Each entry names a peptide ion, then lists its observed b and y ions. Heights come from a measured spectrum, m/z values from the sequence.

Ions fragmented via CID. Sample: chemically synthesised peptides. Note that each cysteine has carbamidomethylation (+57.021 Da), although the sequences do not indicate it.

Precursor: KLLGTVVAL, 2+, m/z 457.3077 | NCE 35
[
203.139|46.1 <y2>
206.650|0.1 <b4 2+>
242.186|5.4 <b2>
257.173|0.2 <b5 2+>
302.207|10.8 <y3>
355.270|16.0 <b3>
401.276|14.9 <y4>
412.292|4.0 <b4>
502.324|7.6 <y5>
513.340|25.0 <b5>
559.345|13.1 <y6>
612.408|30.3 <b6>
672.429|12.0 <y7>
711.476|100.0 <b7>
782.513|98.6 <b8>
785.513|0.4 <y8>
]

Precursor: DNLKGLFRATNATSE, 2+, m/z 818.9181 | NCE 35
[
230.077|1.5 <b2>
235.092|1.3 <y2>
336.140|1.4 <y3>
343.161|9.2 <b3>
407.177|1.4 <y4>
425.207|0.2 <y8 2+>
471.256|2.2 <b4>
472.769|0.6 <b8 2+>
498.741|0.5 <y9 2+>
508.288|1.3 <b9 2+>
521.220|3.9 <y5>
528.278|3.9 <b5>
555.283|0.5 <y10 2+>
615.833|8.2 <b11 2+>
622.268|3.4 <y6>
641.362|7.9 <b6>
647.841|23.8 <y12 2+>
651.352|13.2 <b12 2+>
693.305|23.0 <y7>
701.875|22.2 <b13 2+>
704.383|11.3 <y13 2+>
745.392|22.3 <b14 2+>
761.405|61.5 <y14 2+>
788.430|8.5 <b7>
849.406|19.3 <y8>
944.531|13.7 <b8>
996.474|33.4 <y9>
1015.568|11.8 <b9>
1109.559|12.2 <y10>
1116.616|14.5 <b10>
1166.580|100.0 <y11>
1230.659|7.2 <b11>
1294.675|11.7 <y12>
1301.696|6.6 <b12>
1402.744|3.0 <b13>
1407.759|0.8 <y13>
]

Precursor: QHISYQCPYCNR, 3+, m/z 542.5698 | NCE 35
[
175.119|2.7 <y1>
190.108|0.3 <b3 2+>
225.100|0.9 <y3 2+>
266.125|1.4 <b2>
289.162|2.0 <y2>
306.632|1.1 <y4 2+>
315.156|4.9 <b5 2+>
355.158|51.6 <y5 2+>
379.185|18.2 <b6 2+>
379.209|18.2 <b3>
435.173|26.3 <y6 2+>
449.193|8.3 <y3>
459.200|100.0 <b7 2+>
466.241|3.1 <b4>
499.203|10.5 <y7 2+>
507.727|11.2 <b8 2+>
580.734|6.0 <y8 2+>
589.258|3.8 <b9 2+>
612.256|5.0 <y4>
629.304|3.3 <b5>
669.274|1.5 <b10 2+>
680.792|4.4 <y10 2+>
709.309|93.4 <y5>
726.295|1.9 <b11 2+>
749.322|2.9 <y11 2+>
757.363|14.0 <b6>
869.339|16.0 <y6>
917.393|14.4 <b7>
997.398|1.7 <y7>
1160.461|0.1 <y8>
1177.510|0.7 <b9>
]

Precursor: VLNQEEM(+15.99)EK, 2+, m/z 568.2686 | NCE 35
[
213.160|17.6 <b2>
276.155|4.1 <y2>
327.203|6.6 <b3>
341.142|0.3 <y5 2+>
405.171|1.9 <y6 2+>
423.191|10.2 <y3>
455.261|7.4 <b4>
462.192|62.3 <y7 2+>
518.734|14.8 <y8 2+>
552.233|17.6 <y4>
584.304|4.9 <b5>
681.276|29.4 <y5>
713.346|5.1 <b6>
809.335|20.1 <y6>
860.382|5.5 <b7>
923.378|100.0 <y7>
989.424|6.7 <b8>
1036.462|4.0 <y8>
]

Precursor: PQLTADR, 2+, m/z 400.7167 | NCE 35
[
175.119|12.7 <y1>
226.119|48.1 <b2>
231.619|0.3 <y4 2+>
288.161|0.2 <y5 2+>
290.146|1.5 <y2>
339.203|17.1 <b3>
352.190|1.9 <y6 2+>
361.183|6.2 <y3>
440.250|1.8 <b4>
462.231|33.2 <y4>
511.287|1.1 <b5>
575.315|100.0 <y5>
626.314|9.9 <b6>
703.373|13.0 <y6>
]

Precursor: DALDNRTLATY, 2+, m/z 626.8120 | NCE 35
[
182.081|5.1 <y1>
187.071|1.4 <b2>
283.129|35.9 <y2>
300.155|3.8 <b3>
343.167|0.3 <b6 2+>
354.166|13.0 <y3>
362.703|0.1 <y6 2+>
393.691|0.3 <b7 2+>
415.182|4.0 <b4>
450.233|2.0 <b8 2+>
467.250|3.8 <y4>
477.238|1.4 <y8 2+>
485.751|8.7 <b9 2+>
529.225|1.5 <b5>
533.780|14.8 <y9 2+>
536.275|100.0 <b10 2+>
568.298|5.2 <y5>
569.299|2.3 <y10 2+>
685.326|7.9 <b6>
724.399|2.4 <y6>
786.374|8.5 <b7>
838.442|6.7 <y7>
899.458|44.8 <b8>
953.469|14.3 <y8>
970.495|60.3 <b9>
1066.553|1.8 <y9>
1071.543|19.8 <b10>
]